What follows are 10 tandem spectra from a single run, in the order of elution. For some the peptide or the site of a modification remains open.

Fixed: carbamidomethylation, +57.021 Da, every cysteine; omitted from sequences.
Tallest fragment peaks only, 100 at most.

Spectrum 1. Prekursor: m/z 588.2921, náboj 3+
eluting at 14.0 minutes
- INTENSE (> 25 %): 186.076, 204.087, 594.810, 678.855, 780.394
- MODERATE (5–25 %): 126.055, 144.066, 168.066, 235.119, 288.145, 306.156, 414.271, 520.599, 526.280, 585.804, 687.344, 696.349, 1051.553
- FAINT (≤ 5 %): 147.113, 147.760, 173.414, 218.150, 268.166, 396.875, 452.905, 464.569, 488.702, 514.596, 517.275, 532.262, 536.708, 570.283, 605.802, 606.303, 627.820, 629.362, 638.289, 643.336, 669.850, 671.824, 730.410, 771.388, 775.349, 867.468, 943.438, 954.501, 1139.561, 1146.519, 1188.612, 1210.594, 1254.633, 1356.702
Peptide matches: no confident match

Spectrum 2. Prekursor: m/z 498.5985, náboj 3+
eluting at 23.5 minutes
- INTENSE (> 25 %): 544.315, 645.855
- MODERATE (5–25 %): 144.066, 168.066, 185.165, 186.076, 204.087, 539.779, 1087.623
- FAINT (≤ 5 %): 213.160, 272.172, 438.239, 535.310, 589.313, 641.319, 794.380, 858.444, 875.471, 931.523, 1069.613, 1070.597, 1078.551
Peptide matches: unidentified

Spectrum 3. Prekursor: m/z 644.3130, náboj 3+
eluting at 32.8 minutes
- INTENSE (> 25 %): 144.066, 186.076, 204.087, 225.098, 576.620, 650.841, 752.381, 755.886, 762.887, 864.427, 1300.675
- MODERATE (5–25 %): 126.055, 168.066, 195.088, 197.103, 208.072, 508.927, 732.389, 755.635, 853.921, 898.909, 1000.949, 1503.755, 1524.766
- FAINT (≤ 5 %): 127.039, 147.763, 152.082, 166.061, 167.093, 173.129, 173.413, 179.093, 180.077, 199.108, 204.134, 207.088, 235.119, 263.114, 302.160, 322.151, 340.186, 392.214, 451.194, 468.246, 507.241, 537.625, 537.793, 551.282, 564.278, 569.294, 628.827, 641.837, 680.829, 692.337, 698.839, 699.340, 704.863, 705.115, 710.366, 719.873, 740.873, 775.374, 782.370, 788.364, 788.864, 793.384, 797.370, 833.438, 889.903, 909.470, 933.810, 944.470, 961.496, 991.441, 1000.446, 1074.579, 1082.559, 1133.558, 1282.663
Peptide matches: {"SHPELQTPKDS(hexnac)T(hexnac)GK": "85%"}
Mass error: +0.2 ppm
Order taken from the database: S1-H2, P8-D10, S11-T12, G13-K14
Marked peaks: 197.103: a2 | 204.134: y2 | 207.088: b2-H2O | 225.098: b2 | 322.151: b3 | 451.194: b4 | 564.278: b5 | 692.337: b6 | 740.873: y10^2 | 775.374: b7-H2O | 793.384: b7 | 853.921: y12^2 | 1133.558: b10

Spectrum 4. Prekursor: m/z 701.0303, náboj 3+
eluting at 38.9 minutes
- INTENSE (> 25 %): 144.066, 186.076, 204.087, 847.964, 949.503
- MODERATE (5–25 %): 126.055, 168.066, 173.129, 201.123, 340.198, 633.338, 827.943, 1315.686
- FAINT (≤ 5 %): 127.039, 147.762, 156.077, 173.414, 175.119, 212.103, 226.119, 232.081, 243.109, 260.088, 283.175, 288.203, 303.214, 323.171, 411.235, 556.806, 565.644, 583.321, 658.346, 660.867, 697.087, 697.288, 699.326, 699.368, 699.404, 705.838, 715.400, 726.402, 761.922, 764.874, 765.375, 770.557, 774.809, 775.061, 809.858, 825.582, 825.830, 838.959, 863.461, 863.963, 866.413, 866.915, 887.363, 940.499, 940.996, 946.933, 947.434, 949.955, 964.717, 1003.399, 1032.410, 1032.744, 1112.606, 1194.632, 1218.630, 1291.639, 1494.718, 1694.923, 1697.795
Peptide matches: {"AT(hexnac)APNKPPALSNT(hexnac)EKR": "15%", "AT(hexnac)APNKPPALS(hexnac)NTEKR": "15%", "AT(hexnac)APNKPPALSN(hexnac)TEKR": "10%"}
Positional isomers that this scan does not fully resolve.
Marked peaks (best match): 175.119: y1 | 303.214: y2 | 658.346: y10^2 | 827.943: y13^2 | 863.461: y14^2 | 863.963: y14^2 M+1 | 1218.630: y9 | 1315.686: y10

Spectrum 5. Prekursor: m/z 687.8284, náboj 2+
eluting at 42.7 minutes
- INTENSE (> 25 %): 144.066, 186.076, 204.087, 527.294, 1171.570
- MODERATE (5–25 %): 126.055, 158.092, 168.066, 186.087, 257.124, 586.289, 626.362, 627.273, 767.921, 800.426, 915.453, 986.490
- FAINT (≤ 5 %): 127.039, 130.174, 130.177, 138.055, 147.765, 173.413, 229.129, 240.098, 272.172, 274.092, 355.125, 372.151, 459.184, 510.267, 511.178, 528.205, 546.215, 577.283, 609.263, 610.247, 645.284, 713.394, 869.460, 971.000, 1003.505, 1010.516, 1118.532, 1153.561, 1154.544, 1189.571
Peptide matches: {"NAADS(hexnac)SVPSAPR": "80%", "NAADSS(hexnac)VPSAPR": "10%"}
Positional isomers that this scan does not fully resolve.
Marked peaks (best match): 158.092: a2 | 186.087: b2 | 229.129: a3 | 240.098: b3-NH3 | 257.124: b3 | 272.172: y2 | 355.125: b4-NH3 | 372.151: b4 | 510.267: y5-NH3 | 527.294: y5 | 586.289: y10-H2O^2 | 626.362: y6 | 713.394: y7 | 1003.505: y8 | 1118.532: y9 | 1189.571: y10

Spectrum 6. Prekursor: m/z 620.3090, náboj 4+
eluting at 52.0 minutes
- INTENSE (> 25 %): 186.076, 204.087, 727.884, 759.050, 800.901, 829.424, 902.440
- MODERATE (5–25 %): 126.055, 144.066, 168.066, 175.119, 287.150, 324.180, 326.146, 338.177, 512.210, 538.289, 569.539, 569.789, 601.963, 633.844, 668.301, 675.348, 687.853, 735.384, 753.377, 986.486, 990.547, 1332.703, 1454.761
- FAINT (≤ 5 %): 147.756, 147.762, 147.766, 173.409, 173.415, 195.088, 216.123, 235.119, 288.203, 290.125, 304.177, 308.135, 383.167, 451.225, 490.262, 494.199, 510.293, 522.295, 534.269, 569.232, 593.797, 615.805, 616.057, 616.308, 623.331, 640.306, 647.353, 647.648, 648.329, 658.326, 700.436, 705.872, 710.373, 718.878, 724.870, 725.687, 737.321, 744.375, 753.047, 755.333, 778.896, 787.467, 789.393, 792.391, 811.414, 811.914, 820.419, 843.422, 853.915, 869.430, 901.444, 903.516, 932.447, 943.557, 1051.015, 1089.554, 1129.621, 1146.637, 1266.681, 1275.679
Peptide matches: none found

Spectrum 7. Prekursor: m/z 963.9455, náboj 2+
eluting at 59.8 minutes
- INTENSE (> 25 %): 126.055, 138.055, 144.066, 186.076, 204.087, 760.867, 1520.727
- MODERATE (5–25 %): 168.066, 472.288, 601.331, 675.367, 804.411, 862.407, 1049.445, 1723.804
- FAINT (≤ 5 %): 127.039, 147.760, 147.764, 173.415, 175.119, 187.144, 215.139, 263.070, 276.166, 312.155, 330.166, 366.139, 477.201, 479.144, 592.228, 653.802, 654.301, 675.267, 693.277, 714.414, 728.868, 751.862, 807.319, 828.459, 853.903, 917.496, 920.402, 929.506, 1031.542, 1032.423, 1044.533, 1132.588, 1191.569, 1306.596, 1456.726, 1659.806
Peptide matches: {"ITDM(ox)DT(hexnac)N(hexnac)LEPVTR": "35%"}
Marked peaks: 175.119: y1 | 187.144: a2 | 215.139: b2 | 276.166: y2 | 312.155: b3-H2O | 330.166: b3 | 472.288: y4 | 477.201: b4 | 592.228: b5 | 601.331: y5 | 714.414: y6 | 1031.542: y7

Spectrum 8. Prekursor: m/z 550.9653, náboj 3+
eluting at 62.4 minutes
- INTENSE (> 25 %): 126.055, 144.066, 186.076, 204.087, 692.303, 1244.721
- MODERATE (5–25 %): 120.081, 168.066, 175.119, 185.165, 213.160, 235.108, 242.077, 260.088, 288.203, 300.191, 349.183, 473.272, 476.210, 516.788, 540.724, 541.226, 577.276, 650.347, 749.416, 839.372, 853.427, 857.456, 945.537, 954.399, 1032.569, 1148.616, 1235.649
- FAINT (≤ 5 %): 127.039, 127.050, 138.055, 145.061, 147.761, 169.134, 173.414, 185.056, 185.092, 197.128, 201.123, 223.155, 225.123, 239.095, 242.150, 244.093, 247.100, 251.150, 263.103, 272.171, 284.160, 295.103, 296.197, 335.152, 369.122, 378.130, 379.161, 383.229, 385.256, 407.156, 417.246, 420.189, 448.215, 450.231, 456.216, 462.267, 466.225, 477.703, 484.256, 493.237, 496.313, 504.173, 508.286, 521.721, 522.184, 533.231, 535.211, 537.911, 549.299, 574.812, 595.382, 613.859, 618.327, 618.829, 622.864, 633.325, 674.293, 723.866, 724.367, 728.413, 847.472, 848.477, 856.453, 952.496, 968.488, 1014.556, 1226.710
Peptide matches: unassigned

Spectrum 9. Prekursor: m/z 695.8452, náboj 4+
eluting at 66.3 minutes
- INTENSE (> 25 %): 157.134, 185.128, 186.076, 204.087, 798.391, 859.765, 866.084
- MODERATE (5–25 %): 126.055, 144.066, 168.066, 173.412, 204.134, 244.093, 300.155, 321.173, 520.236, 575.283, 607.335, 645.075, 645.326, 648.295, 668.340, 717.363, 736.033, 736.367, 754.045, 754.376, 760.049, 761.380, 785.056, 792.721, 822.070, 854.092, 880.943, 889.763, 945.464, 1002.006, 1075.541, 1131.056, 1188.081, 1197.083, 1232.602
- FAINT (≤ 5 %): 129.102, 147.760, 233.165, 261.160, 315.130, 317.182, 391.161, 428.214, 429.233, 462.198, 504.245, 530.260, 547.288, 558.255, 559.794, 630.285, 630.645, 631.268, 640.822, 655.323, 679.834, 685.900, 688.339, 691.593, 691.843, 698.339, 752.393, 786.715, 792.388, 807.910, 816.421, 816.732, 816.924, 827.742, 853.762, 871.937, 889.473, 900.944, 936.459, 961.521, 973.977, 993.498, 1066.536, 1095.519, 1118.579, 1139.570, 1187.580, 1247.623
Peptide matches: unidentified

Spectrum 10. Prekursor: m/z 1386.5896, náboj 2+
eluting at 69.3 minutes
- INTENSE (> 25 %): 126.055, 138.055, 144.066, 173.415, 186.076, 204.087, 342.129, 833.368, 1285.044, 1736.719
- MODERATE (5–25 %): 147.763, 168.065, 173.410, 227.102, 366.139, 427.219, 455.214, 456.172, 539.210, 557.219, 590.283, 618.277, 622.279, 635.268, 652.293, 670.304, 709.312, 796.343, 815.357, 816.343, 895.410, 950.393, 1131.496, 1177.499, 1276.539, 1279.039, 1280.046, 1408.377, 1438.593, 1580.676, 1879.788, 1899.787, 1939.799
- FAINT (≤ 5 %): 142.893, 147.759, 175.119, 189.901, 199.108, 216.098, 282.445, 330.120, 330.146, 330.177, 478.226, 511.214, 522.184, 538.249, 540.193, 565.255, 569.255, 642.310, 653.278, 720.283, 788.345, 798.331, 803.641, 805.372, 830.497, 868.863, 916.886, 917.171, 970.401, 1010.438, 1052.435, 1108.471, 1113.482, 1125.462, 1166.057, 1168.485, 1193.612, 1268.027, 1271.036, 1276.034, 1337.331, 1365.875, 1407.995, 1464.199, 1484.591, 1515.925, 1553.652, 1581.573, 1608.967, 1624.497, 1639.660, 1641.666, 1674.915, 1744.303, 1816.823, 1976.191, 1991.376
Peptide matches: {"TNPEDIYPSNPT(hexnac)DDDVSSGSSSER": "85%"}
Mass error: +4.2 ppm
Order taken from the database: T1-N2, P3-D5, P8-N10, P11-D13, S21-E23
Marked peaks: 175.119: y1 | 216.098: b2 | 342.129: internal-PED | 455.214: internal-PEDI | 456.172: internal-NPED | 478.226: y4 | 539.210: b5-H2O | 540.193: b5-NH3 | 557.219: b5 | 565.255: y5 | 618.277: internal-PEDIY | 622.279: y6 | 642.310: a6 | 652.293: b6-H2O | 653.278: b6-NH3 | 670.304: b6 | 709.312: y7 | 796.343: y8 | 805.372: a7 | 815.357: b7-H2O | 816.343: b7-NH3 | 833.368: b7 | 895.410: y9 | 970.401: y17^2 | 1010.438: y10 | 1108.471: y19^2 | 1113.482: b10-H2O | 1125.462: y11 | 1131.496: b10 | 1279.039: y22^2 | 1641.666: y14 | 1939.799: y17

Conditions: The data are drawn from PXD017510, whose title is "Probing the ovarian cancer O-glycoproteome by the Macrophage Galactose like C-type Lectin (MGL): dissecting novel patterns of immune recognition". Organism: Homo sapiens. The study probes the ovarian cancer O-glycoproteome for Tn-carrying glycopeptides that bind the dendritic cell lectin MGL, using lectin weak affinity chromatography with MGL or VVA on glycoengineered ovarian cancer cells (COSMC knockout SimpleCells) and tumor tissues. These runs are VVA-enriched glycopeptides from total cell lysate or secretome of two ovarian cancer cell lines. The sample was digested using trypsin. How were the spectra acquired? On Orbitrap Fusion, using HCD.